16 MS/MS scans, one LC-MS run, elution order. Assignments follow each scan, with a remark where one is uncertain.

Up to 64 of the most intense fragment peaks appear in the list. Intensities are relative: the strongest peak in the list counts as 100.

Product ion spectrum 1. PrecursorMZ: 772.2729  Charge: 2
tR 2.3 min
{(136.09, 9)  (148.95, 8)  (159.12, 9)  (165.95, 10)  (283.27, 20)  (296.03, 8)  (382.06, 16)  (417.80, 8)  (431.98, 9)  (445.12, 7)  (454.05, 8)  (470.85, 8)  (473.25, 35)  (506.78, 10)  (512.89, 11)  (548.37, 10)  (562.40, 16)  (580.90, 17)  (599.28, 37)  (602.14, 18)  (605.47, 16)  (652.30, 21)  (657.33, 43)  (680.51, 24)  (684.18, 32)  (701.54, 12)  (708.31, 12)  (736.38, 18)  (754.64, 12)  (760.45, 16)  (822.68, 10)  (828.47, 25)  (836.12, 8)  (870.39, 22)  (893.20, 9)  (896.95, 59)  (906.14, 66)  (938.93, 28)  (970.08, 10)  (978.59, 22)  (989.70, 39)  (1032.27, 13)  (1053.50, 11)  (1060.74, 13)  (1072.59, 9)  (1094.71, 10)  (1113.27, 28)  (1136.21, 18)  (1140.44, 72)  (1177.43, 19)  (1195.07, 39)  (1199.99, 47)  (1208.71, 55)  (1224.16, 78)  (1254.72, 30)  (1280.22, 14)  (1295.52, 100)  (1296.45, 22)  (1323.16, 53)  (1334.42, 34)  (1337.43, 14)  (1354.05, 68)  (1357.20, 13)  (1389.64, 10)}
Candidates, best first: none found

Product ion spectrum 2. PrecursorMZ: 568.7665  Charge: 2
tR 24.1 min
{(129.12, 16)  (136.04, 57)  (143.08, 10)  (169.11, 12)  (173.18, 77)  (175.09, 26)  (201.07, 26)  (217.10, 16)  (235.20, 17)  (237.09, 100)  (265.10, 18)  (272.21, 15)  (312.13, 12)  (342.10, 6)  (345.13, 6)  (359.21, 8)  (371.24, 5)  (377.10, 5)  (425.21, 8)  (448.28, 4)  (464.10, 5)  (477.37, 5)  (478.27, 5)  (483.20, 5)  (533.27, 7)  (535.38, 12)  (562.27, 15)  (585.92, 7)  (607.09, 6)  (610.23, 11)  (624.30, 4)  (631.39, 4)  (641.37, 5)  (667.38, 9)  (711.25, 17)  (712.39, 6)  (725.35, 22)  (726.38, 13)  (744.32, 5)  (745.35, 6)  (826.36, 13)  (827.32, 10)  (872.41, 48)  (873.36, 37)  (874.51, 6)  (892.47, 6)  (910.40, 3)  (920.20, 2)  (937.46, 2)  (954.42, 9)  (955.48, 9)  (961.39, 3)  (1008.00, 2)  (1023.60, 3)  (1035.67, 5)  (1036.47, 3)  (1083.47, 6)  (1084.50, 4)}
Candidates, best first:
* TYFYNAETK [95%]
Assignments: 377.10: y3 +ETK | 448.28: y4 +A | 562.27: y5 +N | 725.35: y6 +Y | 872.41: y7 +F | 265.10: b2 +TY | 129.12: y1-H2O | 359.21: y3-H2O | 237.09: a2 | 136.04: immonium Y | 726.38: y6+i

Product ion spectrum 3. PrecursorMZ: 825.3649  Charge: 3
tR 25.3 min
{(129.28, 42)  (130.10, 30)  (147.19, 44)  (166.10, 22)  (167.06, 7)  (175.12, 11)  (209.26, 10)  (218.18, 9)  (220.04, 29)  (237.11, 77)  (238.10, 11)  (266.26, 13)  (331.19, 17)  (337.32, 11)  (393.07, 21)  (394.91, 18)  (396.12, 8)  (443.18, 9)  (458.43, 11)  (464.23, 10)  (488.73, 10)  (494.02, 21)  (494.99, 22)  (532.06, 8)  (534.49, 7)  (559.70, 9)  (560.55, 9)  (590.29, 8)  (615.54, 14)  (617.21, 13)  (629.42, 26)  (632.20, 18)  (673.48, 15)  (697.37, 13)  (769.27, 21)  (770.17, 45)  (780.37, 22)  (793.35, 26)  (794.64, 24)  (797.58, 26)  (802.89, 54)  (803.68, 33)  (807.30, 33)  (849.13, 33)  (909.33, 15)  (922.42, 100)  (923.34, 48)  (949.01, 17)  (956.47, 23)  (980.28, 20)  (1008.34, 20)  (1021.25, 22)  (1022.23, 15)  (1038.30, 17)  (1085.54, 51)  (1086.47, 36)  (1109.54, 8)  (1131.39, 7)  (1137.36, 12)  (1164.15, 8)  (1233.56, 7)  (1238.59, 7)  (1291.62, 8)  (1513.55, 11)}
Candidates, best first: unknown

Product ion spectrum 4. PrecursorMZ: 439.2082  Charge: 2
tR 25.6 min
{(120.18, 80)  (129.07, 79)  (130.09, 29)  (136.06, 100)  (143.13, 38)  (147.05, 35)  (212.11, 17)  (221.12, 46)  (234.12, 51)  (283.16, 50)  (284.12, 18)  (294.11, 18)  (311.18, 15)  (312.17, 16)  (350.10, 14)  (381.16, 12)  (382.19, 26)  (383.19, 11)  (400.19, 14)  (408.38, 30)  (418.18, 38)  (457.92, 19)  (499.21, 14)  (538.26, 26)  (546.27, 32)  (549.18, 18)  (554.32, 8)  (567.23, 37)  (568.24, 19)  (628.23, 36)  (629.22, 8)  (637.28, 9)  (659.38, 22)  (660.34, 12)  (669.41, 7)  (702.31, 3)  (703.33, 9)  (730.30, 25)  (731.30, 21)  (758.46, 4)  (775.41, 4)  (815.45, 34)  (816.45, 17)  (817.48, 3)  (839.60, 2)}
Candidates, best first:
* FYEGFSK [75%]
Assignments: 147.05: y1 +K | 234.12: y2 +S | 381.16: y3 +F | 567.23: y5 +EG | 730.30: y6 +Y | 311.18: b2 +FY | 731.30: b6 | 129.07: y1-H2O | 294.11: b2-NH3 | 283.16: a2 | 136.06: immonium Y

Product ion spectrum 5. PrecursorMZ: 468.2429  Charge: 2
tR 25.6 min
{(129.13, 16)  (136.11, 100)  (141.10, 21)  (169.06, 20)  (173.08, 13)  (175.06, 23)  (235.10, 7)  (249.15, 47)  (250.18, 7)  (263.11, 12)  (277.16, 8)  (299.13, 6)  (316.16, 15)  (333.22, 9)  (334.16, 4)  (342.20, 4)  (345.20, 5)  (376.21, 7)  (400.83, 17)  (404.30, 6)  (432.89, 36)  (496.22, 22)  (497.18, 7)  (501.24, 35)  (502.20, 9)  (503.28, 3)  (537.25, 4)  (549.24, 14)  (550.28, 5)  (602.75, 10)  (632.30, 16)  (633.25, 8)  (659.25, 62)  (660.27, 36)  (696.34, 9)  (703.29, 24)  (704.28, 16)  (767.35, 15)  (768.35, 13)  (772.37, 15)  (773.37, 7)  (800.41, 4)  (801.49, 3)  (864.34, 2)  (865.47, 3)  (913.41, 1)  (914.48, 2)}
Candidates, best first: unknown

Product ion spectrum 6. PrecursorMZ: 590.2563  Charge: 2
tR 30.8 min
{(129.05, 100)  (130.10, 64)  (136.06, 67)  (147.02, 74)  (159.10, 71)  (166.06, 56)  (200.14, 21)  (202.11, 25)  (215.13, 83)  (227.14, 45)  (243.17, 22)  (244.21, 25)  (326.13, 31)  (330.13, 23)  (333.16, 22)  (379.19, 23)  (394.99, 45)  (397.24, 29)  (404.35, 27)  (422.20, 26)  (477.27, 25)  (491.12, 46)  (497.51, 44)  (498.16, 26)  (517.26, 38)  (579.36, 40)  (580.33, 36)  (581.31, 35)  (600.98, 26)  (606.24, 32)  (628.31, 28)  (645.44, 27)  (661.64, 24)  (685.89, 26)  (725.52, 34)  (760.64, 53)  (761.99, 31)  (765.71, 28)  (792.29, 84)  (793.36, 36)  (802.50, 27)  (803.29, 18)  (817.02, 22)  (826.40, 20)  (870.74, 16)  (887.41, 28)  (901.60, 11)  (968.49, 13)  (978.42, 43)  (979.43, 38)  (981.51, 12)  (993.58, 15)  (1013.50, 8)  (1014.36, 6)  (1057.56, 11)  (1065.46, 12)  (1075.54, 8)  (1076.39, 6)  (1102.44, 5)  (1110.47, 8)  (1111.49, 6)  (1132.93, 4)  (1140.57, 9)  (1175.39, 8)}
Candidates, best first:
* NSWGESWGEK [95%]
Assignments: 147.02: y1 +K | 333.16: y3 +GE | 606.24: y5 +SW | 792.29: y7 +GE | 978.42: y8 +W | 1065.46: y9 +S | 202.11: b2 +NS | 129.05: y1-H2O | 887.41: b8-NH3 | 159.10: immonium W | 793.36: y7+i

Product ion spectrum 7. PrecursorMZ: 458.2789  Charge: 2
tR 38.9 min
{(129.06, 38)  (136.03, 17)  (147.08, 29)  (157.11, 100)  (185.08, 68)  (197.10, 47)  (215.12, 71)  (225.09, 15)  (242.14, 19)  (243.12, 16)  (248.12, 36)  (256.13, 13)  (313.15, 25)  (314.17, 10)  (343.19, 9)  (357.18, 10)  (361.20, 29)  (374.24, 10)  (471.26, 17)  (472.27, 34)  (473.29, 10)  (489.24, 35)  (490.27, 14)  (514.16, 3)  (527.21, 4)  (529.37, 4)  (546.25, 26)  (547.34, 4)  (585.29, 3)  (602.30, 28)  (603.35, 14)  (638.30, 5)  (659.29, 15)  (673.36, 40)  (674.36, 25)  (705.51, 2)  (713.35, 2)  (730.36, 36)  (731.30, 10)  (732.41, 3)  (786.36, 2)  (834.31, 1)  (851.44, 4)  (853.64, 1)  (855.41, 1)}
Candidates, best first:
* ELALQITK [95%]
Assignments: 147.08: y1 +K | 248.12: y2 +T | 361.20: y3 +I | 489.24: y4 +Q | 602.30: y5 +L | 673.36: y6 +A | 786.36: y7 +L | 243.12: b2 +EL | 314.17: b3 +A | 129.06: y1-H2O | 343.19: y3-H2O | 471.26: y4-H2O | 472.27: y4-NH3 | 585.29: y5-NH3 | 225.09: b2-H2O | 215.12: a2 | 527.21: a5 | 473.29: y4-NH3+i | 490.27: y4+i | 603.35: y5+i

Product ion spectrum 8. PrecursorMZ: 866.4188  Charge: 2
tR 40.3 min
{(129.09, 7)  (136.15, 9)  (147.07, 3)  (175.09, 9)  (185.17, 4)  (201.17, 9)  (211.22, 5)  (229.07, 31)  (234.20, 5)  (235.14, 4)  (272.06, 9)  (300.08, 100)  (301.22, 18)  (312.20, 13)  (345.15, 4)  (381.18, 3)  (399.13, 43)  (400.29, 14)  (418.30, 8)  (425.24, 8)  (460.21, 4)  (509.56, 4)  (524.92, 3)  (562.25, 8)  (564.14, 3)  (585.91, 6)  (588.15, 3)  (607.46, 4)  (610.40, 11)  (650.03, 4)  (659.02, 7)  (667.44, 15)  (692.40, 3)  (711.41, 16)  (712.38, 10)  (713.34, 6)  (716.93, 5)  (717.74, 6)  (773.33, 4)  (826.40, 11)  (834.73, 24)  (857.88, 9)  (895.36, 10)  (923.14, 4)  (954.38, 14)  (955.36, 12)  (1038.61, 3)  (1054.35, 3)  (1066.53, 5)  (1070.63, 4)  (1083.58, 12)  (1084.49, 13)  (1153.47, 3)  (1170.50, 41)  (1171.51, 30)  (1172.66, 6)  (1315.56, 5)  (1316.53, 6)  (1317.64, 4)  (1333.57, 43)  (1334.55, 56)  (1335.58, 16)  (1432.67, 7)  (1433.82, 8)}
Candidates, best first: no reliable match

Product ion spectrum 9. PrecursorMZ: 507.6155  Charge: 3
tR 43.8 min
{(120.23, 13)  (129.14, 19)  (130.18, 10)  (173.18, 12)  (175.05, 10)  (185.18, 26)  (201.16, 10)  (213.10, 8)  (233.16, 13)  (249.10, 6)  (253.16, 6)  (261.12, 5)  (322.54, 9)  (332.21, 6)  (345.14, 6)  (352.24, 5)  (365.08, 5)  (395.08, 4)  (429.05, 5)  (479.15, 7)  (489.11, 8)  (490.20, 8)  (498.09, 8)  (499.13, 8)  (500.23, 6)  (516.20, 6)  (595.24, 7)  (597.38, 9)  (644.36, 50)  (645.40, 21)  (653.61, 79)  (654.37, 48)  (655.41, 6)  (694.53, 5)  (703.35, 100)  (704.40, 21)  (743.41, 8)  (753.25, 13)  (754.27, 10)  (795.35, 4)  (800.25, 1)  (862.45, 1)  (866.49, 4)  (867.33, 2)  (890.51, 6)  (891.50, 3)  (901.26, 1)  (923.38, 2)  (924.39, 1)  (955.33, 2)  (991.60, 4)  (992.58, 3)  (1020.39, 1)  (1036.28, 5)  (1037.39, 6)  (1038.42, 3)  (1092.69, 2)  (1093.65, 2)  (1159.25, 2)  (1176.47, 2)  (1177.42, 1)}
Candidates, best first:
* LSLDTTFVPNTGKK [99%]
Assignments: 332.21: y3 +GKK | 644.36: y6 +PNT | 322.54: y6²⁺ | 743.41: y7 +V | 890.51: y8 +F | 991.60: y9 +T | 1092.69: y10 +T | 365.08: y10³⁺ | 201.16: b2 +LS | 429.05: b4 +LD | 129.14: y1-H2O | 173.18: a2 | 120.23: immonium F | 645.40: y6+i | 891.50: y8+i | 992.58: y9+i

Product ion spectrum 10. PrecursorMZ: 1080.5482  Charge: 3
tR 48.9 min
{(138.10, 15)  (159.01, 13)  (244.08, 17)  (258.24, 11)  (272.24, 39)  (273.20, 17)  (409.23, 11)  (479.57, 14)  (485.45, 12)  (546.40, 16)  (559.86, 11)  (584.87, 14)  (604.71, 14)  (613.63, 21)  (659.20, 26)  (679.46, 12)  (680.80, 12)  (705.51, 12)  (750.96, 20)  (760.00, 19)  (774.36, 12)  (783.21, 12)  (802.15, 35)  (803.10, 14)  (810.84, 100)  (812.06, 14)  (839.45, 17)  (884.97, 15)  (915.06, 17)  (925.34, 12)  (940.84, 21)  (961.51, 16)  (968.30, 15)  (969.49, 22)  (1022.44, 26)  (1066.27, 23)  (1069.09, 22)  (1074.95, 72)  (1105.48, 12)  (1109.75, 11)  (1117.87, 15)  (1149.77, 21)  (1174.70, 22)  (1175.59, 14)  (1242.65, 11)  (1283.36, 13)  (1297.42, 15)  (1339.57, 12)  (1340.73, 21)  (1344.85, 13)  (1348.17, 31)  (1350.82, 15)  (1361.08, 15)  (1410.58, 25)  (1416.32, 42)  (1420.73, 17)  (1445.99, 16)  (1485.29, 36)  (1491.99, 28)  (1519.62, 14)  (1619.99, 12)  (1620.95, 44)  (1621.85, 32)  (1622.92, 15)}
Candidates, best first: not identified

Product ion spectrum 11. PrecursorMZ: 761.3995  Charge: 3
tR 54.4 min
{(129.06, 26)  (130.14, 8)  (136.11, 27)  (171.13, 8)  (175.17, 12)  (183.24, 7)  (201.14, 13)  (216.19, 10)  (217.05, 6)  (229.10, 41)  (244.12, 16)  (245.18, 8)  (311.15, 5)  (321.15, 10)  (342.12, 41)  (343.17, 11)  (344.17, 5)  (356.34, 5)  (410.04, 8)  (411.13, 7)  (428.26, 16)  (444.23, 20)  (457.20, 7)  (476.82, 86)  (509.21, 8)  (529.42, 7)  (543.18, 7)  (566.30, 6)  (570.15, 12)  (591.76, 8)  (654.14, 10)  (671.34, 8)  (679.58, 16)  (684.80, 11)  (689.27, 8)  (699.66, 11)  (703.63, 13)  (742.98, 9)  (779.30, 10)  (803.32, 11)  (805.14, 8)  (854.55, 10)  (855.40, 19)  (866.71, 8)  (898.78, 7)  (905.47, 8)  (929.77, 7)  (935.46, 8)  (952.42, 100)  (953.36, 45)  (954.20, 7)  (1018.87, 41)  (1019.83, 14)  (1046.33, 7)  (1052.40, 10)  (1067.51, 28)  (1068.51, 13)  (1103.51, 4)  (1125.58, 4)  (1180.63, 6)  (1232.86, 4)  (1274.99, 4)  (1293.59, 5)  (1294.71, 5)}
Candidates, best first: no reliable match

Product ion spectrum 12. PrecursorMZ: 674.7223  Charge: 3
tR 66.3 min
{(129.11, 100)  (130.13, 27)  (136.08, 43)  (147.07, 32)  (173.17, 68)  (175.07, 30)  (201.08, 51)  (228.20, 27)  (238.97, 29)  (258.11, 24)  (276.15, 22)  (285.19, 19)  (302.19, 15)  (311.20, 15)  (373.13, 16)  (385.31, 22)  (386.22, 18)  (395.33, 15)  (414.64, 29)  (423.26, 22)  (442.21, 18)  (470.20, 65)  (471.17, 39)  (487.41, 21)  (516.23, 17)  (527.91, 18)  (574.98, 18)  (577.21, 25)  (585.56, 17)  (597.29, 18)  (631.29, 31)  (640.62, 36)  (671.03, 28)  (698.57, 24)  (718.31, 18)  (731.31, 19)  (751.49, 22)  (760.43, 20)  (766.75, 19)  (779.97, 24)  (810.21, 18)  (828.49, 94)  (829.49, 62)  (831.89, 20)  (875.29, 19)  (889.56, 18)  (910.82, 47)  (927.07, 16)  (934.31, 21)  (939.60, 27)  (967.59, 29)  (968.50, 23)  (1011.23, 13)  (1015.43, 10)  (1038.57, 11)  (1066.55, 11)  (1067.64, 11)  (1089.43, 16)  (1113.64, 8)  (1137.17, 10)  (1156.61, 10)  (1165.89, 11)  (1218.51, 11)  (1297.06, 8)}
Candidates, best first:
* SDTVIKPLLVQPGGVLEEK [98%]
Assignments: 147.07: y1 +K | 276.15: y2 +E | 731.31: y7 | 828.49: y8 +P | 910.82: y17²⁺ | 516.23: b5 | 967.59: b9 | 1066.55: b10 +V | 129.11: y1-H2O | 258.11: y2-H2O | 175.07: a2 | 829.49: y8+i

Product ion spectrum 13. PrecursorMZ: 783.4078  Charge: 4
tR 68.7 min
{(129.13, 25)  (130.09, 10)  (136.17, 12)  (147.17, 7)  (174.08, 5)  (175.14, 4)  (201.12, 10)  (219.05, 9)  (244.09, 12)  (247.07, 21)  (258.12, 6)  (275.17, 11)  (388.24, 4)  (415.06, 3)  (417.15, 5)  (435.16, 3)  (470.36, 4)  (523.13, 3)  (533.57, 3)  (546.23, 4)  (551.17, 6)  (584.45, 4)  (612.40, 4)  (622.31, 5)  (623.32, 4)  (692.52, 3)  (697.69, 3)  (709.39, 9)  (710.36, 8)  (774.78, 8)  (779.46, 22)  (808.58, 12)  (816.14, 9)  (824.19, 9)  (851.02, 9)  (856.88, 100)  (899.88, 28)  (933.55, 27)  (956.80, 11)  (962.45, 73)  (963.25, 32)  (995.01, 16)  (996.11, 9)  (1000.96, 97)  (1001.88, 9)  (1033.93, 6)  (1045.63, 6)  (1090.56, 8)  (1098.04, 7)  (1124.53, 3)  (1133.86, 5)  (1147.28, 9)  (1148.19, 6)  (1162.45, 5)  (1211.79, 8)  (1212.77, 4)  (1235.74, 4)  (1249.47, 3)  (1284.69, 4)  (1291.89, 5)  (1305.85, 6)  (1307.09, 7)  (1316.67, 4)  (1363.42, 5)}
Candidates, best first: unidentified

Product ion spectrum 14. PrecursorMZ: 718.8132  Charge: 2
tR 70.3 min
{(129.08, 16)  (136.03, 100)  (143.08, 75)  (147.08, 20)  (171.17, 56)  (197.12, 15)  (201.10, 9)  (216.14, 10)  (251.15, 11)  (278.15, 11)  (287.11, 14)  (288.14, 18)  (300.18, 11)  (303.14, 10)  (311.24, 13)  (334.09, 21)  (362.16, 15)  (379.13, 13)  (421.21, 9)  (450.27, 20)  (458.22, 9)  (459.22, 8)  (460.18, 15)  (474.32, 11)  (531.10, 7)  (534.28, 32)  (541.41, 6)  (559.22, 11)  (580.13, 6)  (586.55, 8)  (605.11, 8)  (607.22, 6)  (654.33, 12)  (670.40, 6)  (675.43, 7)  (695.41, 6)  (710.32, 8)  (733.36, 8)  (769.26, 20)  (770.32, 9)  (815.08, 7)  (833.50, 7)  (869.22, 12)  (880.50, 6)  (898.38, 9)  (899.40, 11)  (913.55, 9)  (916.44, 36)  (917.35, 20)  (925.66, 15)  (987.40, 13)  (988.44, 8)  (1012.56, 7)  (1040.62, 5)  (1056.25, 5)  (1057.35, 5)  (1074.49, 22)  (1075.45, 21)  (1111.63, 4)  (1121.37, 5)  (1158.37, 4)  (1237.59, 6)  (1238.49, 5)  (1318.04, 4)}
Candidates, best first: no confident match

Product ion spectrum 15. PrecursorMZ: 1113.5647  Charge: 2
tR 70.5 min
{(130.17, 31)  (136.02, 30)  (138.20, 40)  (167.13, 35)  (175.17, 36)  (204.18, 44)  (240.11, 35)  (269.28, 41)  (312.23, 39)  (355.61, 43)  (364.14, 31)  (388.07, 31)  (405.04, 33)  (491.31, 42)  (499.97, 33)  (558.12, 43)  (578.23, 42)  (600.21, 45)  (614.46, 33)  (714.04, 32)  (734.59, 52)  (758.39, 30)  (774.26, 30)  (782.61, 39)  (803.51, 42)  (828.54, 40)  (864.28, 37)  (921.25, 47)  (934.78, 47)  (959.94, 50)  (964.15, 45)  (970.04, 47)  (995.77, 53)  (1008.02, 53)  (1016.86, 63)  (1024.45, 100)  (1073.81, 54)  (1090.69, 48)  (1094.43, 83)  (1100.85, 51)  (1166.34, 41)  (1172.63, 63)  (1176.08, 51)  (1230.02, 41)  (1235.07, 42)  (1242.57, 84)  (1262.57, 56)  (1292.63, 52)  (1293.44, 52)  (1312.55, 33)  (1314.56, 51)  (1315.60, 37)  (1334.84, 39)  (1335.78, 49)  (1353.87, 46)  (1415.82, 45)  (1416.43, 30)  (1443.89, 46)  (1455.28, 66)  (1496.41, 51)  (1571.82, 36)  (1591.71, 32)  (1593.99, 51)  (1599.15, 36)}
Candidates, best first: unknown

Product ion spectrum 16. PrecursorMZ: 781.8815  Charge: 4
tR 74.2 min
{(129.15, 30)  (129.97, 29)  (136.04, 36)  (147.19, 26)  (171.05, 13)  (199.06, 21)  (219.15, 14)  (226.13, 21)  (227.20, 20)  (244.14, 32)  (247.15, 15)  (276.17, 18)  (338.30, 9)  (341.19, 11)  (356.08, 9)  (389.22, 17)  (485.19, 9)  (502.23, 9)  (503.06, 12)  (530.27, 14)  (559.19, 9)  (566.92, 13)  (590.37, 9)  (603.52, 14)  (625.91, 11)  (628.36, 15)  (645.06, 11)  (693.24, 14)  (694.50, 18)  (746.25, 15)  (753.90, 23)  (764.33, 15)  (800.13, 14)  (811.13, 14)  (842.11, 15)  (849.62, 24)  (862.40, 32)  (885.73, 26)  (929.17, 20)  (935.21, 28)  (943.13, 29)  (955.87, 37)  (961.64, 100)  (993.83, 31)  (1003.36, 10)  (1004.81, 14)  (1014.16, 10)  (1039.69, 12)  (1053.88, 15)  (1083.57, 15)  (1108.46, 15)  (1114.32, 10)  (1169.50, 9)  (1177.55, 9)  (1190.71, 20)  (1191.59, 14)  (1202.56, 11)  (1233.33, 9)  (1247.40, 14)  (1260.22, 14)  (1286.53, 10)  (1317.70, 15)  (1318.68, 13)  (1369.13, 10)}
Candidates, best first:
* ENPNLRDNWTDSEGYYRVNIGEILEK [90%]
Assignments: 147.19: y1 +K | 276.17: y2 +E | 389.22: y3 +L | 502.23: y4 +I | 842.11: y14²⁺ | 885.73: y15²⁺ +S | 943.13: y16²⁺ +D | 961.64: y24³⁺ | 244.14: b2 +EN | 341.19: b3 +P | 1369.13: b23²⁺ | 129.15: y1-H2O | 226.13: b2-H2O | 993.83: y17²⁺ or b25³⁺ | 136.04: immonium Y

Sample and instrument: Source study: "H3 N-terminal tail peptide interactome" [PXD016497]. The sample material stems from Xenopus laevis. Conditions of this sample: material: egg extract; extract: biotinylated H3.3 N-terminal tail peptide pull-down, streptavidin beads. Digestion protease: trypsin. Fragmentation by HCD; spectra measured on Orbitrap Fusion. Fragments were measured at unit resolution, so match them within 0.5 m/z.